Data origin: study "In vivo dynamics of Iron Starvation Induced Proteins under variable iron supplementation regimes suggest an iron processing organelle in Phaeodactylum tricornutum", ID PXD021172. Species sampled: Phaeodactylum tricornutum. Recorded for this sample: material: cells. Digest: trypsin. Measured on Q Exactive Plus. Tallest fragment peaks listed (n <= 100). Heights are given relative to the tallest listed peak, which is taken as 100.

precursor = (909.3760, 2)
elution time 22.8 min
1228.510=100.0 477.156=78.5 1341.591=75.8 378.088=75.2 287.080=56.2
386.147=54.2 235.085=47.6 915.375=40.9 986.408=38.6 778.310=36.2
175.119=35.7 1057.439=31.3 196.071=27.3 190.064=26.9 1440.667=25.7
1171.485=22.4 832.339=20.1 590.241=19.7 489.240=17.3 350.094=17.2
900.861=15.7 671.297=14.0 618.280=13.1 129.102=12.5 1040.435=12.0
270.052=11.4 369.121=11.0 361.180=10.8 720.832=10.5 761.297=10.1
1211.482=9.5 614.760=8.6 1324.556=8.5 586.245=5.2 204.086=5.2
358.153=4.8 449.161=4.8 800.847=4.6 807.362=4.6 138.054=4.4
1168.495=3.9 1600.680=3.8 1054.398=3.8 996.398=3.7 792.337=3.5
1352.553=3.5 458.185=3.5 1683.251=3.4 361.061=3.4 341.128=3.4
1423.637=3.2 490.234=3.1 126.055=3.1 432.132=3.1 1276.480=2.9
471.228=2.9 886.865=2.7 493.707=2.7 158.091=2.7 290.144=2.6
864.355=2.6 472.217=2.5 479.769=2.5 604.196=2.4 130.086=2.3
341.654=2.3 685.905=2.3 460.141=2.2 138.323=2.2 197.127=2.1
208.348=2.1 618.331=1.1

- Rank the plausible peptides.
  - [Carbamidomethyl]-C[Carbamidomethyl]C[Carbamidomethyl]VLGNAAHC[Carbamidomethyl]EQADR (90%)

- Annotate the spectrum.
  158.091: y1-NH3, 175.119: y1, 190.064: a1, 290.144: y2, 350.094: a2, 361.180: y3, 378.088: b2, 449.161: a3, 458.185: y7 2+, 471.228: y4-H2O, 472.217: y4-NH3, 477.156: b3, 489.240: y4, 493.707: y8 2+, 586.245: y10 2+, 590.241: b4, 614.760: y11 2+, 618.280: y5, 671.297: y12 2+, 720.832: y13 2+, 761.297: b6, 778.310: y6, 792.337: y14-NH3 2+, 800.847: y14 2+, 832.339: b7, 900.861: p-NH3 2+, 915.375: y7, 986.408: y8, 1040.435: b9, 1057.439: y9, 1171.485: y10, 1211.482: y11-NH3, 1228.510: y11, 1324.556: y12-NH3, 1341.591: y12, 1423.637: y13-NH3, 1440.667: y13, 1600.680: y14

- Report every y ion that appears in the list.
  y1, y2, y3, y4, y5, y6, y7, y8, y9, y10, y11, y12, y13 and y14.

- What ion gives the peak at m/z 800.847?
  The peak at m/z 800.847 comes from y14 2+, that is, the last 14 residues (CVLGNAAHCEQADR), charge 2+.

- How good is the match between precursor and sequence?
  The calculated m/z is 909.3774, so the error is -1.6 ppm.